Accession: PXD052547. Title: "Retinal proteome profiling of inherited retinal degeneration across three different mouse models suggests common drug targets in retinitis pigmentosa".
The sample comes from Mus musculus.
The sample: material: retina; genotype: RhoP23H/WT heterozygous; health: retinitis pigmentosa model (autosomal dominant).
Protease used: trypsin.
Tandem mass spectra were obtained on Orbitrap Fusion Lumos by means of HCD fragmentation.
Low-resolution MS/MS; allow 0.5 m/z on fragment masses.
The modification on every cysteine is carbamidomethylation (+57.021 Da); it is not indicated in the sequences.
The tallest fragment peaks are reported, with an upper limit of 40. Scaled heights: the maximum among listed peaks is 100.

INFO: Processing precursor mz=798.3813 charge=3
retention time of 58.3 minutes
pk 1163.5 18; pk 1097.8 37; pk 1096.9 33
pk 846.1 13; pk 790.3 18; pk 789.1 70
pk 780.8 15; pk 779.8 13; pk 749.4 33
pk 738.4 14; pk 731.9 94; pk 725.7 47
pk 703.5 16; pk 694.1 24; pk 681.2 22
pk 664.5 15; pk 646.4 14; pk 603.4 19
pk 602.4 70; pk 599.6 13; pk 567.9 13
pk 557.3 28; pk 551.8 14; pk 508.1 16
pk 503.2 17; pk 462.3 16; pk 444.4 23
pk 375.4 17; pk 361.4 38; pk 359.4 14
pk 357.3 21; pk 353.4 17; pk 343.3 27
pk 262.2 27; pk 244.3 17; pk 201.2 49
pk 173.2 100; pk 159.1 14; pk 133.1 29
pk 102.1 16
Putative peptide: SICTLQITDTTGSHQ[Deamidated]FPAMQR
Confidence: high, 85%
Alternative assignments: SICTLQITDTTGSHQFPAMQR via the M+1 peak (very low, 10%)
The extra dalton could be deamidation or an isotope peak.
PTMs: deamidation on Q15
Formula: C100H161N29O35S2
Monoisotopic mass: 2392.1151 Da
Intensity explained: 63%
Cleavages seen: 8 of 20
From protein: GTP-binding protein Di-Ras2 (Diras2, Q5PR73)
Location: 53-73
Observed mass: 2392.122 Da
Order taken from the database: S1-I2, L5-Q6, T8-G12, S13-Q15, P17-R21
What each peak is, taking the likeliest candidate: 173.2 -> a2 | 201.2 -> b2 | 343.3 -> b3-18 | 361.4 -> b3 | 375.4 -> y6^2 | 444.4 -> b4-18 | 462.3 -> b4 | 551.8 -> y9^2 | 557.3 -> b5-18 | 602.4 -> y5 | 603.4 -> y5 isotope | 646.4 -> b12^2 | 681.2 -> y12^2 or b13-18^2 | 703.5 -> b6 | 731.9 -> y19^3 | 749.4 -> y6 | 789.1 -> y14^2 | 846.1 -> y15^2 | 1096.9 -> y19^2